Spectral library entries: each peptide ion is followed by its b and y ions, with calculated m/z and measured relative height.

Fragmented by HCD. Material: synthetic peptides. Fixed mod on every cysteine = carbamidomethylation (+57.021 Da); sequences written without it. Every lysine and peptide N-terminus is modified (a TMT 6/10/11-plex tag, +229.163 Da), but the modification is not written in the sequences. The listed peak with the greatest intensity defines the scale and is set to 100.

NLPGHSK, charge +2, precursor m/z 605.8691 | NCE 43
329.1977=2% y4^2
344.2131=100% b1
376.2757=19% y1
377.7241=4% y5^2
434.2661=1% y6^2
457.2972=33% b2
463.3078=30% y2
554.3500=2% b3
600.3667=10% y3
611.3714=5% b4
657.3881=8% y4
748.4304=4% b5
754.4409=37% y5
835.4623=2% b6
867.5250=4% y6

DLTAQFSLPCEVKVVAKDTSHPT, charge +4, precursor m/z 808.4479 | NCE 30
217.1183=57% y2
345.1971=3% b1
354.1772=3% y3
458.2812=3% b2
542.2569=5% y5
543.2931=2% y8^2
559.3289=10% b3
580.6855=2% y12^3
630.3660=14% b4
709.3942=53% y15^3
747.0889=6% y16^3
758.4246=33% b5
776.0995=6% y17^3
820.9904=3% y11^2
825.1224=6% y18^3
870.5247=4% y12^2
897.1782=17% b18^3
905.4930=6% b6
930.8608=3% b19^3
959.8715=14% b20^3
992.5250=19% b7
1005.5578=73% b21^3
1015.0613=6% y14^2
1063.5876=100% y15^2
1085.5789=5% y8
1105.6091=15% b8
1120.1296=8% y16^2
1163.6456=6% y17^2
1184.6472=2% y9
1237.1799=3% y18^2

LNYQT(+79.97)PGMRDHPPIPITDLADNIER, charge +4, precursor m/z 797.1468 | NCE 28
175.1190=11% y1
304.1616=4% y2
343.2543=6% b1
415.7220=2% y7^2
417.2456=4% y3
457.2972=5% b2
531.2885=29% y4
541.5831=19% b11^3
573.9340=23% b12^3
606.2850=10% b13^3
628.8277=50% y11^2
643.9797=70% b14^3
646.3155=22% y5
676.3306=6% b15^3
685.8281=2% b9^2
714.0253=10% b16^3
717.3526=45% y6
743.3416=12% b10^2
747.7078=4% b17^3
748.4191=9% b4
753.0513=19% y20^3
782.4225=52% y14^2
786.0501=18% b18^3
811.8710=100% b11^2
813.3893=3% y21^3
823.7448=4% b19^3
830.4366=34% y7
847.4238=3% b20^3
908.9238=4% b13^2
945.4636=28% y8
965.4658=26% b14^2
1046.5112=72% y9
1159.5953=13% y10
1256.6481=68% y11
1466.7849=3% y13

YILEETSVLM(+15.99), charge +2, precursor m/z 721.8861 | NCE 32
166.0532=83% y1
279.1373=100% y2
378.2057=4% y3
393.2336=7% b1
465.2378=2% y4
506.3176=19% b2
619.4017=36% b3
748.4443=61% b4
877.4869=51% b5
978.5345=37% b6
1065.5665=80% b7
1164.6350=33% b8
1277.7190=20% b9

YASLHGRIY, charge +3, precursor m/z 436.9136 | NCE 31
182.0812=12% y1
295.1652=4% y2
323.1770=51% y5^2
379.7190=4% y6^2
393.2336=17% b1
401.2265=3% b5^2
451.2664=4% y3
464.2707=31% b2
507.7878=5% b7^2
508.2878=87% y4
551.3027=100% b3
645.3467=61% y5
664.3867=43% b4
758.4308=3% y6
845.4628=3% y7